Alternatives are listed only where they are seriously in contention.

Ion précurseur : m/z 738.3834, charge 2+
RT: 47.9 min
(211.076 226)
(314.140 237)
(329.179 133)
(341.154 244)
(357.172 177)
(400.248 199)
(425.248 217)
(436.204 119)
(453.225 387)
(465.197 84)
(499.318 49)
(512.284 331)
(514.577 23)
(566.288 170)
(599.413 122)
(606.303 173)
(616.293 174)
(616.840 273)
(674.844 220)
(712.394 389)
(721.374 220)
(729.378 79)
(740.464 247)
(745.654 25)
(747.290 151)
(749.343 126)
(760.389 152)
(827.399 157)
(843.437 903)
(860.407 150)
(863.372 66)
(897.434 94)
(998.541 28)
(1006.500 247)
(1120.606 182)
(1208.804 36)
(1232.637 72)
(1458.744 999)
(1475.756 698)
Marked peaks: y4 at 512.28, y6 +LS at 712.39, y7 +M at 843.44, y8 +Y at 1006.50, y10^2 +LI at 616.84, b3 +QDL at 357.17, b5-NH3 at 616.29, b7-NH3 at 860.41, a3 at 329.18, p-H2O^2 at 729.38, p at 1475.76
Sequences that fit:
- QDLIYMLSHDLK (99%)
Calculated mass: 1474.7490 Da | Precursor mass error: +2.2 ppm | Intensity explained: 41% | Bond coverage: 6 of 11 | Order taken from the database: Q1-D2, L7-S8, H9-K12

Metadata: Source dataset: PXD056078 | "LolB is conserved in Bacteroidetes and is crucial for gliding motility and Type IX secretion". This sample is of Flavobacterium johnsoniae origin. Proteins were digested with trypsin. Acquisition was done on timsTOF Pro.